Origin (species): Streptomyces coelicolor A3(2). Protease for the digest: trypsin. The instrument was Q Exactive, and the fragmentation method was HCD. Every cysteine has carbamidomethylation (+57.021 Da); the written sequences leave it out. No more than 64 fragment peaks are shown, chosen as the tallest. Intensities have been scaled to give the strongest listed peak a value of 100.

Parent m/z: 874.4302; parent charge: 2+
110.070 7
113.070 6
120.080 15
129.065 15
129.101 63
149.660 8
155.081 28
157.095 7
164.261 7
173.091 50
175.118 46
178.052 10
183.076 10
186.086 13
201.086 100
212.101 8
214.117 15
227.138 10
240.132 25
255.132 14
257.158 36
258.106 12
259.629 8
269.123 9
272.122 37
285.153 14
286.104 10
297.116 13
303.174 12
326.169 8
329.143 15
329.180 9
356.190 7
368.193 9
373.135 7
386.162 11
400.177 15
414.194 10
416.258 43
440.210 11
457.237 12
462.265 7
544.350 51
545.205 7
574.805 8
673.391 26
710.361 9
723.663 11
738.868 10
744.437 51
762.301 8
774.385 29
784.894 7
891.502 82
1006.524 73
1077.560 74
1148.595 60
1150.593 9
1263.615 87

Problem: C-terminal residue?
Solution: Arginine, i.e. R.

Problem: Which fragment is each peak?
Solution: 175.118 (y1 +R), 303.174 (y2 +Q), 416.258 (y3 +L), 544.350 (y4 +K), 673.391 (y5 +E), 744.437 (y6 +A), 891.502 (y7 +F), 1006.524 (y8 +D), 1077.560 (y9 +A), 1148.595 (y10 +A), 574.805 (y10^2), 1263.615 (y11 +D), 710.361 (y13^2 +GV), 738.868 (y14^2 +G), 774.385 (y15^2 +A), 201.086 (b2 +AE), 272.122 (b3 +A), 329.143 (b4 +G), 386.162 (b5 +G), 183.076 (b2-H2O), 173.091 (a2), 129.065 (int. AG), 129.101 (int. GV-CO), 157.095 (int. GV), 186.086 (int. AGG), 214.117 (int. GGV), 258.106 (int. EAG), 285.153 (int. AGGV), 329.180 (int. AEK), 373.135 (int. DAAD), 120.080 (immonium F)

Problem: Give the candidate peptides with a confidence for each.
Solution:
#1 AEAGGVDAADFAEKLQR | almost certain, 99%

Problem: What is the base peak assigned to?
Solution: At m/z 201.086: b2, corresponding to the first 2 residues (AE), charge 1+.